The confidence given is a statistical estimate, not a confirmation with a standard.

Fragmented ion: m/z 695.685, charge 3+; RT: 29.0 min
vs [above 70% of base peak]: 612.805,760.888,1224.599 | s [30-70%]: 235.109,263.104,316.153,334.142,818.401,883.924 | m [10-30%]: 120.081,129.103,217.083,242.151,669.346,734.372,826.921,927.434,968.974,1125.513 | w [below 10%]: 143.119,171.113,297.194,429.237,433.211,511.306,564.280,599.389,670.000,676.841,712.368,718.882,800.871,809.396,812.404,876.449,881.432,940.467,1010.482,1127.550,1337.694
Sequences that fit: {"DFAVSEVLPTVDADDKAHR": "near certain, 99%"}
Backbone bonds with an ion: 9 of 18 | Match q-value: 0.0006 | From protein: Glutaryl-CoA dehydrogenase (Non-decarboxylating) (SAMN02745219_00003, A0A1M6A4N6) | Location: 18-36 | Neutral mass: 2084.033 Da
Ion assignments: {"120.081": "Imm-F", "143.119": "int(AV-CO)", "171.113": "int(AV)", "217.083": "int(SE)", "235.109": "a2", "263.104": "b2", "316.153": "int(VSE)", "334.142": "b3", "429.237": "int(SEVL)", "433.211": "b4", "564.280": "y10++", "612.805": "y11++", "669.346": "y12++", "718.882": "y13++", "812.404": "y7", "818.401": "y15-NH3++", "826.921": "y15++", "876.449": "y16++", "927.434": "y8", "1127.550": "y10", "1224.599": "y11", "1337.694": "y12"}

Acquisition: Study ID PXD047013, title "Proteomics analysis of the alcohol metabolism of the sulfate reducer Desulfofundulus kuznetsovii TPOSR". The analysed material came from Desulfofundulus sp. TPOSR. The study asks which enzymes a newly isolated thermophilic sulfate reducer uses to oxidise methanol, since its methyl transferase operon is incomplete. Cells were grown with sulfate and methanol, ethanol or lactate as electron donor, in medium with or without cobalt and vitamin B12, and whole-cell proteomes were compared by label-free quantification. The sample: strain: TPOSR (DSM 110707); genome: GCF_011393055.1; material: cells; treatment: methanol (20 mM) as electron donor; time: mid-exponential phase. Proteolysis was carried out with trypsin. Instrument used: Orbitrap Exploris 480. Fragmentation used: HCD.